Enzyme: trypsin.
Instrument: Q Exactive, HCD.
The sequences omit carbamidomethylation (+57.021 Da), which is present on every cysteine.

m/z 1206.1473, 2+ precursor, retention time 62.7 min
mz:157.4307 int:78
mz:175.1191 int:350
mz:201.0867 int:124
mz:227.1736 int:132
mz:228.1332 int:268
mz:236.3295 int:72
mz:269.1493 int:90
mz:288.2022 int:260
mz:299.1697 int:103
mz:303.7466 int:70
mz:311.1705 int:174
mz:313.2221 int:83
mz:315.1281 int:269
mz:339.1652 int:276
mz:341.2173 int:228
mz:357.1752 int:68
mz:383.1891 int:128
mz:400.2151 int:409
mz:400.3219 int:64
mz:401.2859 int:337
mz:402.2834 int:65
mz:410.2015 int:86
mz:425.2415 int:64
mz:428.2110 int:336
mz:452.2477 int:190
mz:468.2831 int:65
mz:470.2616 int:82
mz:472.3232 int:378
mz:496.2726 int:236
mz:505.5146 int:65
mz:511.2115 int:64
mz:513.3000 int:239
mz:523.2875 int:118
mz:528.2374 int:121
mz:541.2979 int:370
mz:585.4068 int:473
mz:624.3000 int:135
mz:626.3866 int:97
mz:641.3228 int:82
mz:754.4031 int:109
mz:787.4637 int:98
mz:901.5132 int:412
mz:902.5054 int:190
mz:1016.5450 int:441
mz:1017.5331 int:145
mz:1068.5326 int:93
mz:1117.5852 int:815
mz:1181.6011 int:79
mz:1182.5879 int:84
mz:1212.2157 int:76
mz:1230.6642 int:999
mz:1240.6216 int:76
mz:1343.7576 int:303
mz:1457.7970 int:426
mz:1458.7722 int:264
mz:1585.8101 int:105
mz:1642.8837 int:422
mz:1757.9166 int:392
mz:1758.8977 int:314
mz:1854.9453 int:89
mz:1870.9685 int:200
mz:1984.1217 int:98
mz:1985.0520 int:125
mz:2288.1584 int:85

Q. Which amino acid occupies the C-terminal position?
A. Arginine (R)

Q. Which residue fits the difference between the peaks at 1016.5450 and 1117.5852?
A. A difference of 101.0402 is observed; it matches threonine (T), residue mass 101.0477.

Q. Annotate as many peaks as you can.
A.
175.1191: y1 +R
288.2022: y2 +L
401.2859: y3 +L
472.3232: y4 +A
585.4068: y5 +I
787.4637: y7 +SD
901.5132: y8 +N
1016.5450: y9 +D
1117.5852: y10 +T
1230.6642: y11 +L
1343.7576: y12 +I
1457.7970: y13 +N
1642.8837: y15 +GQ
1757.9166: y16 +D
1870.9685: y17 +L
201.0867: b2 +AE
315.1281: b4 +GG
428.2110: b5 +I
541.2979: b6 +L
1068.5326: b11
1181.6011: b12 +I
410.2015: b5-H2O
523.2875: b6-H2O
513.3000: a6
227.1736: IL internal
228.1332: NI internal
341.2173: NIL internal
357.1752: EGGI internal

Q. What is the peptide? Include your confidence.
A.
1. AEGGILLDGQNILTDNSDIALLR, 99%